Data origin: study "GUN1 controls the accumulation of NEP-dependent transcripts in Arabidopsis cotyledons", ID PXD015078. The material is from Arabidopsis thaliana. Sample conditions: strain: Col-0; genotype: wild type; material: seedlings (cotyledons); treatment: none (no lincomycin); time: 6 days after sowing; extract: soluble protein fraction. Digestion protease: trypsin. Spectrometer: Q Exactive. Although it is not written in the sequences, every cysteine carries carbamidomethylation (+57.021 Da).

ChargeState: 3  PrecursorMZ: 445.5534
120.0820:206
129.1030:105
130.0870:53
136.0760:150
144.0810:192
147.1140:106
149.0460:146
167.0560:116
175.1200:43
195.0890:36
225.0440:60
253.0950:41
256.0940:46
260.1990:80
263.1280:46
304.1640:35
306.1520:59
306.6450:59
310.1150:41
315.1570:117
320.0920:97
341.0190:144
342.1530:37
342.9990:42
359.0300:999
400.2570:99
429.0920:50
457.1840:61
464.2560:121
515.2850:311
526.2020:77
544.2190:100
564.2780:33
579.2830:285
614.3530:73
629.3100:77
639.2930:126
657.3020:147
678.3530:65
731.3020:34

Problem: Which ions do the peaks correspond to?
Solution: Imm-F = 120.0820 | y1-H2O = 129.1030 | y1-NH3 = 130.0870 | y1 = 147.1140 | y2 = 260.1990 | int. GHD = 310.1150 | int. DGM[+15.9949] = 320.0920 | b3 = 342.1530 | y4-CH4SO = 400.2570 | b4 = 457.1840 | y4 = 464.2560 | y5-CH4SO = 515.2850 | b5-H2O = 526.2020 | b5 = 544.2190 | y5 = 579.2830 | y6-CH4SO = 614.3530 | a6 = 629.3100 | b6-H2O = 639.2930 | b6 = 657.3020 | y6 = 678.3530

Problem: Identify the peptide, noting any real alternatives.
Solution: FGHDSLVDGM[+15.9949]LK
How sure: 0.99

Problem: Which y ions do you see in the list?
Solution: y1, y2, y4, y5 and y6.

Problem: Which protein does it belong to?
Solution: Acetyl-CoA acetyltransferase 2 (ACCT2, Q8S4Y1), residues 143 to 154; it is shared, with other genes numbering 2.

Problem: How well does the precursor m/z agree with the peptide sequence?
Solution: The calculated value is m/z 445.5518, and the resulting error is +3.5 ppm.

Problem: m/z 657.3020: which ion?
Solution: m/z 657.3020 corresponds to b6, i.e. the first 6 residues (FGHDSL), charge 1+.